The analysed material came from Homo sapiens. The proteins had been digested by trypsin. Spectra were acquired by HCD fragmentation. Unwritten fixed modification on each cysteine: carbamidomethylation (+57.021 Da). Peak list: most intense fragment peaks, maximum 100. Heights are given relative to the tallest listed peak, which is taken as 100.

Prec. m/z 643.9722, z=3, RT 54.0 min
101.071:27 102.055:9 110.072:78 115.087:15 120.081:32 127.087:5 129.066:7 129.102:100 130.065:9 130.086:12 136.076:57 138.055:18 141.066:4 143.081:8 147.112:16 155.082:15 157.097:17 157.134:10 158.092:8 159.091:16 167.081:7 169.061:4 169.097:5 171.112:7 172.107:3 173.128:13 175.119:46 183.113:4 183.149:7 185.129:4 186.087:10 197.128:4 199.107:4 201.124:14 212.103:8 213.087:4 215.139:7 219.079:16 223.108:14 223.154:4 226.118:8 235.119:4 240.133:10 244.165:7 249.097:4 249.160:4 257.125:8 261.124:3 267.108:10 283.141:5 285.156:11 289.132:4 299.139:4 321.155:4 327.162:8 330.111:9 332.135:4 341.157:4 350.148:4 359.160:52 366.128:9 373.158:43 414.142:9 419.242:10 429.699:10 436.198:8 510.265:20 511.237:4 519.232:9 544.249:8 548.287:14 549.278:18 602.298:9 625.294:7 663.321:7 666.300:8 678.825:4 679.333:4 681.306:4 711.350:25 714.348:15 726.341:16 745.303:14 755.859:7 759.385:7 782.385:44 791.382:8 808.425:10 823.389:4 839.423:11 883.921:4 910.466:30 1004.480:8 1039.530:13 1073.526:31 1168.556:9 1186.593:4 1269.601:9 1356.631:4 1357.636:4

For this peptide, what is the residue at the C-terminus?
Arginine, symbol R.

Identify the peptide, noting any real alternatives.
VGQAM[+15.9949]ASTEEKAYEIMR [high, 99%]

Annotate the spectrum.
129.10 a2 | 136.08 imm(Y) | 175.12 y1 | 782.39 y6 | 910.47 y7 | 101.07 imm(Q) | 711.35 y5 | 510.27 b6-CH4SO | 157.10 b2 | 714.35 y12²⁺ | 548.29 y4 | 1039.53 y8 | 285.16 b3 | 419.24 y3 | 1269.60 y10 | 102.06 imm(E) | 1168.56 y9 | 791.38 y14-CH4SO²⁺ | 158.09 y1-NH3 | 257.13 internal GQA | 1357.64 y11 isotope | 823.39 y14²⁺ | 289.13 y2-NH3 | 679.33 y11²⁺ isotope | 678.83 y11²⁺ | 1356.63 y11

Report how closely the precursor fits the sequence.
The error is -1.3 ppm, given a calculated m/z of 643.9730.